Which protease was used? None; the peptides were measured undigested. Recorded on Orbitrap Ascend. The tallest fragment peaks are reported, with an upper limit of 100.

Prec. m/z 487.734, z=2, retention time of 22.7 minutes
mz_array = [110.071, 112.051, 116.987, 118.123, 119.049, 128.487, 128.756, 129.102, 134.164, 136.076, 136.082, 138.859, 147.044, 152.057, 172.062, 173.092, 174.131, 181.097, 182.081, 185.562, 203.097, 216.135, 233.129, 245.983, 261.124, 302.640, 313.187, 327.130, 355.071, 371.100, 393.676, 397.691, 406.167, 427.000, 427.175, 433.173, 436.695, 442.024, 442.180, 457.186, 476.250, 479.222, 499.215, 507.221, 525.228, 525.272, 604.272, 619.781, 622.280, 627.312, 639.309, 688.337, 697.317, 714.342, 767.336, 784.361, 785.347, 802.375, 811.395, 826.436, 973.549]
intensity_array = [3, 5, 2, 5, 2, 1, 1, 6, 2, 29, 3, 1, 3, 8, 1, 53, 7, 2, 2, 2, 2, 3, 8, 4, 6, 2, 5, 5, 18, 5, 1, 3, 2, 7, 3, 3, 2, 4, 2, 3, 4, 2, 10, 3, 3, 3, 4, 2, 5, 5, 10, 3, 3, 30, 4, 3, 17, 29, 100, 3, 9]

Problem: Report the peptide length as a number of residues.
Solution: The peptide has 9 residues.

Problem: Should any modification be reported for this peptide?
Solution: None to report.

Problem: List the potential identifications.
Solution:
* YPSKPDNPG (prob. 0.99)

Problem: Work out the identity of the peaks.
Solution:
mz,ion
136.076,immonium Y
173.092,y(2)
216.135,int SK
233.129,a(2)
261.124,b(2)
313.187,int PSK
327.130,int PDN
397.691,y(8)-NH3++
476.250,b(4)
479.222,p-NH3++
499.215,y(5)
627.312,y(6)
639.309,int PSKPDN
688.337,b(6)
697.317,y(7)-NH3
714.342,y(7)
784.361,b(7)-H2O
785.347,b(7)-NH3
802.375,b(7)
811.395,y(8)

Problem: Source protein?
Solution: Pro-neuropeptide Y (NPY, P01303), residues 29 to 37.

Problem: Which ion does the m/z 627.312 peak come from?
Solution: mz=627.312; ion=y(6); description=the last 6 residues (KPDNPG), charge 1+

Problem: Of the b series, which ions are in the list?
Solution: b2, b4, b6 and b7.

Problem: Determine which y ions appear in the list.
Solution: y2, y5, y6, y7 and y8.